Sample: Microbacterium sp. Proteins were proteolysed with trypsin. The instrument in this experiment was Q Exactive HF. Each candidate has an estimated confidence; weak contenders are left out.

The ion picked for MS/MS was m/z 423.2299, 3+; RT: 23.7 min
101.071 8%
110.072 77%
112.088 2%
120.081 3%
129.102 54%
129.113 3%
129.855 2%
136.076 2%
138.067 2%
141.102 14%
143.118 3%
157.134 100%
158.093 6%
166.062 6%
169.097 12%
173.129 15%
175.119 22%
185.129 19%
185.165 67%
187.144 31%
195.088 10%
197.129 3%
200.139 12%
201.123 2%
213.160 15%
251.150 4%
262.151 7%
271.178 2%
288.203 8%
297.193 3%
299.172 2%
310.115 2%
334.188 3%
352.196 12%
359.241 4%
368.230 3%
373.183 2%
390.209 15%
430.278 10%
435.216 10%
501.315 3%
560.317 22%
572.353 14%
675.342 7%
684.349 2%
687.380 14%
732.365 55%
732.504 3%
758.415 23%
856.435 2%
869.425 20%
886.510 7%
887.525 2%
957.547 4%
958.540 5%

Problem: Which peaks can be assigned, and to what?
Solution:
175.119 → y_1
262.151 → y_2
390.209 → y_3
560.317 → y_5
675.342 → y_6
732.365 → y_7
869.425 → y_8
435.216 → y_8^2
185.129 → b_2
158.093 → y_1-NH3
373.183 → y_3-NH3
157.134 → a_2
195.088 → internal HG
251.150 → internal IH
299.172 → internal GLQ
310.115 → internal HGD
334.188 → internal TIH-H2O
352.196 → internal TIH
101.071 → imm(Q)
110.072 → imm(H)
112.088 → imm(R-NH3)
129.113 → imm(R)

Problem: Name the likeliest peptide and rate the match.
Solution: ALTIHGDGLQSR, 0.99
Apparently also in the isolation window: IVPAKADAAAALR, charge 3, m/z 422.92; its peaks: b_2 213.160, y_2 288.203, y_3 359.241, y_4 430.278, y_5 501.315, y_6 572.353, y_7 687.380, y_8 758.415, y_9 886.510, y_10 957.547